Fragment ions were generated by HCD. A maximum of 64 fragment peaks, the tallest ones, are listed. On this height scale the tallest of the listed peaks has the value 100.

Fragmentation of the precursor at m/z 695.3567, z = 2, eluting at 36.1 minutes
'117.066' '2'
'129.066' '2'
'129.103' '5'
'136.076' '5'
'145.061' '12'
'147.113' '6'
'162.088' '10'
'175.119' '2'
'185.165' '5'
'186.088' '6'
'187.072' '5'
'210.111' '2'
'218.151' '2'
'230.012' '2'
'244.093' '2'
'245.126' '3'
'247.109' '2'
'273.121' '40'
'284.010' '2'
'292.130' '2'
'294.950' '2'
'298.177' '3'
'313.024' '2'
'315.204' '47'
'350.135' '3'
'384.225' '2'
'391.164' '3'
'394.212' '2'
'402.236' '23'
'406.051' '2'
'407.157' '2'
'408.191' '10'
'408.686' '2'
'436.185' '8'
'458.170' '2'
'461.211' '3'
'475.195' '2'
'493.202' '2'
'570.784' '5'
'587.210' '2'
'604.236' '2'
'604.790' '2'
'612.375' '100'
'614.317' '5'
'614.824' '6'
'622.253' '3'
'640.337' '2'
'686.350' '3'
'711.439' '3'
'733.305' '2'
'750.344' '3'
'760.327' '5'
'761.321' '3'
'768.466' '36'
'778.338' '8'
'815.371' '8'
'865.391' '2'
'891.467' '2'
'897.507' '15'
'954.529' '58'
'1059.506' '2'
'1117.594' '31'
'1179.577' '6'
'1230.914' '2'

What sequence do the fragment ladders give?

Precursor record: m/z 695.3567 | charge 2+ | neutral mass 1388.699 Da.

Beginning at water plus a proton (19.018), read the y ions from the C-terminus:
y1 147.113: +128.095 = K
y2 218.151: +71.038 = A
y3 315.204: +97.053 = P
y4 402.236: +87.032 = S
y6 612.375: +210.139 = a gap, perhaps L/I + P
y7 711.439: +99.064 = V
y8 768.466: +57.027 = G
y9 897.507: +129.041 = E
y10 954.529: +57.022 = G
y11 1117.594: +163.065 = Y
Mass difference, last y ion to MH+: 272.11 = residues left unassigned

We read the b series from the N-terminus, starting from a proton (1.007):
b2 145.061: +144.054 = a gap, perhaps G + S
b3 273.121: +128.060 = Q
b4 436.185: +163.064 = Y
b5 493.202: +57.017 = G
b6 622.253: +129.051 = E
b(n) 778.338: +156.085 = a gap, perhaps R, or G + V

What the steps support is [gap 144.054]QYGEGV[gap 210.139]SPAK; they leave the rest open.

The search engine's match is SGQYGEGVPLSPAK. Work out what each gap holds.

SG accounts for the 144.054 gap (calc. 144.053).
PL accounts for the 210.139 gap (calc. 210.137).
The peptide's calculated mass is 1388.694 Da.

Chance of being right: 99%
Assigned peaks: 147.113 is y(1) | 218.151 is y(2) | 315.204 is y(3) | 402.236 is y(4) | 612.375 is y(6) | 711.439 is y(7) | 768.466 is y(8) | 897.507 is y(9) | 954.529 is y(10) | 1117.594 is y(11) | 145.061 is b(2) | 273.121 is b(3) | 436.185 is b(4) | 493.202 is b(5) | 622.253 is b(6) | 778.338 is b(8) | 129.103 is y(1)-H2O | 298.177 is y(3)-NH3 | 384.225 is y(4)-H2O | 475.195 is b(5)-H2O | 604.236 is b(6)-H2O | 760.327 is b(8)-H2O | 761.321 is b(8)-NH3 | 117.066 is a(2) | 245.126 is a(3) | 408.191 is a(4) | 750.344 is a(8) | 686.350 is precursor-H2O^2 | 186.088 is int. GQ | 187.072 is int. GE | 244.093 is int. GEG | 292.130 is int. QY | 350.135 is int. YGE | 407.157 is int. YGEG | 136.076 is immonium Y